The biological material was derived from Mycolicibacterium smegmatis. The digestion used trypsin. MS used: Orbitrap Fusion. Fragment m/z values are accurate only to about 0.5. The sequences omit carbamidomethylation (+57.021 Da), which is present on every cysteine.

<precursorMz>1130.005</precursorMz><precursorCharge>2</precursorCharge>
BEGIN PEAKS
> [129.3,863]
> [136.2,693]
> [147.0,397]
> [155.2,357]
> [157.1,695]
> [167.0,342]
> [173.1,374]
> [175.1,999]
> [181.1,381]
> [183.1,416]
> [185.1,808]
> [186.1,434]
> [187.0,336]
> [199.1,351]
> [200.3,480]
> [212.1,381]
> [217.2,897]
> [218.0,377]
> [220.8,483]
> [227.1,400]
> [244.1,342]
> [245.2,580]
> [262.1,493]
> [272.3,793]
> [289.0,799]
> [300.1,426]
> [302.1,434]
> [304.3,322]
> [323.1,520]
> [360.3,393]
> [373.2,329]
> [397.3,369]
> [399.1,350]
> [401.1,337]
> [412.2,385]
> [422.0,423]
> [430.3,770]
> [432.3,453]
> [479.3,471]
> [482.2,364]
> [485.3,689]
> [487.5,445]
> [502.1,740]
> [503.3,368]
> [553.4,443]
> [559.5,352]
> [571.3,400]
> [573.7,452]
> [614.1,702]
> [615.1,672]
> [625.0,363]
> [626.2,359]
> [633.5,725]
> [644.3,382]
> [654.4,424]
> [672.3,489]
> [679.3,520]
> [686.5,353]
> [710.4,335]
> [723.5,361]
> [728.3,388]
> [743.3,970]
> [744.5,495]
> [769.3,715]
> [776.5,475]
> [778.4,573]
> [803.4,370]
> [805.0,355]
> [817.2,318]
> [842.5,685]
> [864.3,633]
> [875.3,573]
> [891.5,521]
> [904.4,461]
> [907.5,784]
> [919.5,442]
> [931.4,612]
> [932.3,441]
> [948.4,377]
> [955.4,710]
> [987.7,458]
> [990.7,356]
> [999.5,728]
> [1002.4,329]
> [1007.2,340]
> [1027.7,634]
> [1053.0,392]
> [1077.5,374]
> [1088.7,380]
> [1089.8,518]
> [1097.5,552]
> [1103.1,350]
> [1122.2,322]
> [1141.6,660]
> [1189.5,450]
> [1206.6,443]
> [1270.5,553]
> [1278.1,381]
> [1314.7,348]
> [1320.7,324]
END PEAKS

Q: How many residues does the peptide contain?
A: The peptide has 19 residues.

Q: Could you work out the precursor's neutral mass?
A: 2257.995 Da, calculated as (m/z − 1.00728) × 2.

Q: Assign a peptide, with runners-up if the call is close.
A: SSSPSPFGQNEWLVEEM(+15.99)YR
Posterior probability: 0.99

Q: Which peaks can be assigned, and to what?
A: {"175.1": "y1 or b2", "743.3": "y5", "955.4": "y7", "614.1": "y4", "157.1": "b2-H2O or y1-H2O", "136.2": "imm(Y)", "485.3": "y3", "842.5": "y6", "1141.6": "y8", "875.3": "b9", "1270.5": "y9", "744.5": "y5 13C", "262.1": "b3", "147.0": "a2"}

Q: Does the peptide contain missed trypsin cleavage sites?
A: Zero missed sites.

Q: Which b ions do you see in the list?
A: b3 and b9.